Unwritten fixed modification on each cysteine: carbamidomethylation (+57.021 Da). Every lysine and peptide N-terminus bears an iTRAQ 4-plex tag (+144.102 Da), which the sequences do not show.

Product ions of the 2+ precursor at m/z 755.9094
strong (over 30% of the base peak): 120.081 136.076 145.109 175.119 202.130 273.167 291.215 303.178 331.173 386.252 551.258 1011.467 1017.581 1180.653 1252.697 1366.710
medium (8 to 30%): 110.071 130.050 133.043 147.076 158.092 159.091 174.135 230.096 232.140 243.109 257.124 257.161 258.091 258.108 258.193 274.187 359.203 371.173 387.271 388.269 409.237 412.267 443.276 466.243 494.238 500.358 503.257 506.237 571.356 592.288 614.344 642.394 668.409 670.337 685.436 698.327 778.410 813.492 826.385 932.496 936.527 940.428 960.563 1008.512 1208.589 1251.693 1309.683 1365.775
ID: GEYGFQNAILVR - 0.50 / GEYGFQNALIVR - 0.50
Observed mass: 1509.804 Da
Peak assignments, assuming the first: 175.119 is y1; 303.178 is a2; 1017.581 is y9; 331.173 is b2; 120.081 is imm. F; 1180.653 is y10; 551.258 is b4; 145.109 is intact tag; 202.130 is b1; 1011.467 is b8; 136.076 is imm. Y; 813.492 is y7; 174.135 is a1; 494.238 is b3; 960.563 is y8; 940.428 is b7; 1309.683 is y11; 466.243 is a3; 698.327 is b5; 158.092 is y1-NH3; 685.436 is y6; 387.271 is y3; 826.385 is b6; 274.187 is y2; 257.161 is y2-NH3; 500.358 is y4; 243.109 is int. QN; 668.409 is y6-NH3

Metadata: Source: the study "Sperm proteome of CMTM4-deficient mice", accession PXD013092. The sample comes from Mus musculus. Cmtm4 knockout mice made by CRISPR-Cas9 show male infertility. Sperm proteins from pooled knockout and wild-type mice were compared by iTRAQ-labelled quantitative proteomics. The sample: material: sperm; itraq mix: Cmtm4 knockout and wild type. Peptides were generated by digestion with trypsin. Instrument: Q Exactive.